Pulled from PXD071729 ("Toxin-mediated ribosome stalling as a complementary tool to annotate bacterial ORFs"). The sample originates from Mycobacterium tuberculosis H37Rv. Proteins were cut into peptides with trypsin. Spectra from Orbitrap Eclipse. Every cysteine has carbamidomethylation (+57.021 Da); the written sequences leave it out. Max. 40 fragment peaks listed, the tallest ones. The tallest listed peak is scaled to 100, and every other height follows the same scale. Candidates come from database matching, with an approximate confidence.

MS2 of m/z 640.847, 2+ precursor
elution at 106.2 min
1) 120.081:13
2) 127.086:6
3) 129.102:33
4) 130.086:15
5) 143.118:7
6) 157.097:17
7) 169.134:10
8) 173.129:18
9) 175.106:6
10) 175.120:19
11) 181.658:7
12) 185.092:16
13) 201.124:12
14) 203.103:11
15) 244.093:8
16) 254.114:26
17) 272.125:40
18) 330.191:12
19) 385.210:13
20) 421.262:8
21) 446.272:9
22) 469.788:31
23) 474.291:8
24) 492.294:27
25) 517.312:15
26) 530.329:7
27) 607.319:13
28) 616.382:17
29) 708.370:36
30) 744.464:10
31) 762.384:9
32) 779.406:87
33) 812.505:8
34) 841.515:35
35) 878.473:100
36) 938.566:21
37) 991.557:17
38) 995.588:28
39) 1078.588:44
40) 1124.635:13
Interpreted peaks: 120.081 = imm(F) | 173.129 = SI-28 internal | 175.106 = a2 | 175.120 = y1 | 185.092 = b2-18 | 201.124 = SI internal | 203.103 = b2 | 272.125 = b3-18 | 385.210 = b4-18 | 492.294 = y4 | 607.319 = y5 | 708.370 = y6 | 762.384 = y7-17 | 779.406 = y7 | 878.473 = y8 | 991.557 = y9 | 1078.588 = y10
Top hit: TTSIVATDLFGR - 99%
Theoretical neutral mass: 1279.6772 Da
Explained intensity: 58%
Backbone bonds with an ion: 8 of 11
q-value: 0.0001
Taxon: Mycobacterium tuberculosis
Precursor neutral mass: 1279.679 Da
Order not shown by the fragments: L9-G11
Another precursor seems to contribute: GVEGPPTIELLR [z=2] - 157.097 = b2 | 530.329 = y4 | 744.464 = y6 | 841.515 = y7 | 938.566 = y8 | 995.588 = y9 | 1124.635 = y10